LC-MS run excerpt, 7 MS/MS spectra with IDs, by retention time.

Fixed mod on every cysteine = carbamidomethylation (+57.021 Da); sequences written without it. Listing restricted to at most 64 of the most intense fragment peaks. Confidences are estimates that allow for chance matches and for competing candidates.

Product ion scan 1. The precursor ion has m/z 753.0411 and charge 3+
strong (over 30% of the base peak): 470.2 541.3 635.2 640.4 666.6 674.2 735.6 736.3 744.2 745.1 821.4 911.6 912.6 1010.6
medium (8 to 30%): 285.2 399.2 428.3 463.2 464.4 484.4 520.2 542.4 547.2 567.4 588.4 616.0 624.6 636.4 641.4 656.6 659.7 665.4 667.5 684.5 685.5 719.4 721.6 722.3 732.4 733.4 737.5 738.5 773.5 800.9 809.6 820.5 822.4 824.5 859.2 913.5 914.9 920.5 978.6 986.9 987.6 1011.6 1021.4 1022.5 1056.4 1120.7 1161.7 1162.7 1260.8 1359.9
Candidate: FHQDKNTDNFVSALVAAHDK 0.99
Identified fragments:
b(2): 285.2
y(3): 399.2
y(13)+++: 463.2
y(4): 470.2
y(5): 541.3
y(5) isotope: 542.4
b(10)++: 624.6
y(6): 640.4
y(6) isotope: 641.4
b(11)++: 674.2
y(14)++ or b(13)-H2O++: 744.2
b(14)++: 809.6
y(8): 824.5
b(15)++: 859.2
y(9): 911.6
y(9) isotope: 912.6
y(18)++: 986.9
y(10): 1010.6
y(10) isotope: 1011.6

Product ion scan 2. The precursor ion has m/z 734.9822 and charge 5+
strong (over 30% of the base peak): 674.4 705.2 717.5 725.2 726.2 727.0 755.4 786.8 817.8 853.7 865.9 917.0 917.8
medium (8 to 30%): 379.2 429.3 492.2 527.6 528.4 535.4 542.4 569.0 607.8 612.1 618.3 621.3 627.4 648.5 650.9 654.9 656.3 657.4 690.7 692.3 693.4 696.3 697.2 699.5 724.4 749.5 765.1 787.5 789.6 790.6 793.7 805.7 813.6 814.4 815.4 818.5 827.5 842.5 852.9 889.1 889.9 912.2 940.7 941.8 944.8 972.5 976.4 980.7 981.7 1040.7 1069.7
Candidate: VLTDVSHPQGFNIGMNQGAAGGAGIAAHLHQHVLPR 0.90
Identified fragments:
b(4): 429.3
b(5): 528.4
y(5): 621.3
b(12)++: 648.5
b(13)++: 705.2
y(13)++: 725.2
y(6): 749.5
y(23)+++: 755.4
y(16)++: 817.8
y(19)++: 917.0

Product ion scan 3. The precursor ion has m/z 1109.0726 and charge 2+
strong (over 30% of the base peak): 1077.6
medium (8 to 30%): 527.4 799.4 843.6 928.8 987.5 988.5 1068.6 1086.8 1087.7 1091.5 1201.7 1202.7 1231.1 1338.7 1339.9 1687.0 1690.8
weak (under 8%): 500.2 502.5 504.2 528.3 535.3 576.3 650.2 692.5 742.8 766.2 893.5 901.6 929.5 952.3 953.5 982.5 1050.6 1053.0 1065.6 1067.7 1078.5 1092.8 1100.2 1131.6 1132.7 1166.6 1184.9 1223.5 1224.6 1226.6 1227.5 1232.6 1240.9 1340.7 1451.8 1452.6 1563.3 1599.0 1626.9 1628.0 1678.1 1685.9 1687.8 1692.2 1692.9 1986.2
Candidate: M[Oxidation]VDAVSFLHDVSTGSKPVVGR 0.99
Identified fragments:
a(5): 504.2
y(5): 527.4
y(5) isotope: 528.3
b(7): 766.2
y(8): 799.4
y(16)++: 843.6
y(18)++: 928.8
y(10): 987.5
y(11)-H2O: 1068.6
y(11): 1086.8
parent-H2O++: 1100.2
b(10): 1131.6
b(10) isotope: 1132.7
y(12): 1201.7
y(12) isotope: 1202.7
y(13): 1338.7
y(13) isotope: 1339.9
y(14): 1451.8
y(15): 1599.0
y(16): 1685.9
b(16): 1690.8
b(19): 1986.2

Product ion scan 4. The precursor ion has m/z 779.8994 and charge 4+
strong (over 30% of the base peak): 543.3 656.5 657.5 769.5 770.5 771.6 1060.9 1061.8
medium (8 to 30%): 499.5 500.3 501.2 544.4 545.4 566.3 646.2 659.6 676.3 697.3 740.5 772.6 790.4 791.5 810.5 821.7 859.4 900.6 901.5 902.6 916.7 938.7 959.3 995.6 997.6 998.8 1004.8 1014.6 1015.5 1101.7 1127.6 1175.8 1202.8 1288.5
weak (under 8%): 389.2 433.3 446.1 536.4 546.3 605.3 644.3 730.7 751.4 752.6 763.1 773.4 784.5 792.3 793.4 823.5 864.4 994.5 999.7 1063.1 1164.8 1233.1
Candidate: YREEIVPALQEEFHYTNPMLIPGLEK 0.90
Identified fragments:
y(3): 389.2
b(9)++: 536.4
y(5): 543.3
y(5) isotope: 544.4
y(6): 656.5
y(7): 769.5
b(6): 790.4
y(8): 900.6
b(16)-H2O++: 994.5
y(9): 997.6
y(17)-H2O++: 1014.6
b(17)++: 1060.9

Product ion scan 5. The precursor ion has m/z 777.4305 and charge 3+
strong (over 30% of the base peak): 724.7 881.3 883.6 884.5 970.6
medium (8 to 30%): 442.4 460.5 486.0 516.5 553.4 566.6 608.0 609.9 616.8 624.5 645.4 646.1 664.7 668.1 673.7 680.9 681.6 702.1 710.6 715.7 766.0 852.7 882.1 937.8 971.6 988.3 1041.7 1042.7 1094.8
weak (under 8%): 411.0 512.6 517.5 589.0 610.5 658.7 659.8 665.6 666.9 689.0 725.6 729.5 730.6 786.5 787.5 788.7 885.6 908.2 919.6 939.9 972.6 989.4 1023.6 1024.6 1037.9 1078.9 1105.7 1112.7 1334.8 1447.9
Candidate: LAHIIELEDALAASPGNVDLLR 0.99
Identified fragments:
y(8)++: 442.4
b(8)++: 460.5
y(9)++: 486.0
y(4): 516.5
b(10)++: 553.4
b(11)++: 609.9
b(12)++: 645.4
b(13)++: 680.9
b(14)-H2O++: 715.7
b(14)++: 724.7
y(6): 729.5
y(7): 786.5
y(7) isotope: 787.5
y(8): 883.6
y(8) isotope: 884.5
b(18)++: 908.2
b(8): 919.6
y(9): 970.6
y(9) isotope: 971.6
y(10)-H2O: 1023.6
y(10): 1041.7
y(10) isotope: 1042.7
b(21)++: 1078.9
b(10): 1105.7
y(11): 1112.7
b(14): 1447.9

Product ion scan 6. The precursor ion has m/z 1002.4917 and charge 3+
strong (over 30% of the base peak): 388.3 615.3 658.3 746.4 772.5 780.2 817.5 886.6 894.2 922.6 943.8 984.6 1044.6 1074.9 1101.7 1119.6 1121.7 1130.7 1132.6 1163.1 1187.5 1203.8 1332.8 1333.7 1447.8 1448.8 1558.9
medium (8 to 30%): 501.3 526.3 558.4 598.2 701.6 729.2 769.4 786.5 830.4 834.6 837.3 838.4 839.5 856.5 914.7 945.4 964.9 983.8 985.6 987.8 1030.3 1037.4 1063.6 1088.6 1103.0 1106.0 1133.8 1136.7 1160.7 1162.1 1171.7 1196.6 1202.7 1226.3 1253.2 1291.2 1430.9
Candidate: DADTRFDTPITVDPQMTVGQAMNLLQK 0.90
Identified fragments:
y(3): 388.3
y(4): 501.3
y(5): 615.3
y(6): 746.4
y(14)++: 780.2
y(7): 817.5
b(15)++ or y(15)++: 837.3
b(8): 922.6
y(8): 945.4
y(9)-H2O: 984.6
y(9)-H2O isotope: 985.6
y(10): 1101.7
b(21)-H2O++: 1121.7
b(21)++: 1130.7
b(10): 1132.6
y(11): 1202.7
b(23)++: 1253.2
b(12): 1332.8
b(13): 1447.8
b(13) isotope: 1448.8
y(14): 1558.9

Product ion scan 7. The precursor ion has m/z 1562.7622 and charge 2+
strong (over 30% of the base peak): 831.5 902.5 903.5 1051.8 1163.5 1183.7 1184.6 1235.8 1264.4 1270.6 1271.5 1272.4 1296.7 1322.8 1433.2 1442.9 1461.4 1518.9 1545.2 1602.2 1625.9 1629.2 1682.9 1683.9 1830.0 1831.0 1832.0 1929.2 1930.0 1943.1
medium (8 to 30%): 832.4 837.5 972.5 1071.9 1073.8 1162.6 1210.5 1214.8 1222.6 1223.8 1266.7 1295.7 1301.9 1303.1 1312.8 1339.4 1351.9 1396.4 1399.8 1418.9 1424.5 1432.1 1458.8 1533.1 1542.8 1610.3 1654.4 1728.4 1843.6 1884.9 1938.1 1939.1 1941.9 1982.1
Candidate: STAFLFSDGAGAAVFGPSEEPAIAPTQWGSR 0.90
Identified fragments:
y(7): 831.5
y(7) isotope: 832.4
y(8): 902.5
y(8) isotope: 903.5
y(11): 1183.7
y(11) isotope: 1184.6
b(14): 1295.7
y(12): 1312.8
y(28)-H2O++: 1424.5
b(15): 1442.9
y(15): 1625.9
y(16): 1682.9
y(17): 1830.0
y(17) isotope: 1831.0
y(18): 1929.2
y(18) isotope: 1930.0
b(20): 1941.9
b(20) isotope: 1943.1
y(19)-H2O: 1982.1

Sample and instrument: The sample was sourced from Cutibacterium granulosum DSM 20700. The protease here was trypsin. Measured on Orbitrap Fusion Lumos (CID). MS2 resolution: low (0.5 m/z tolerance).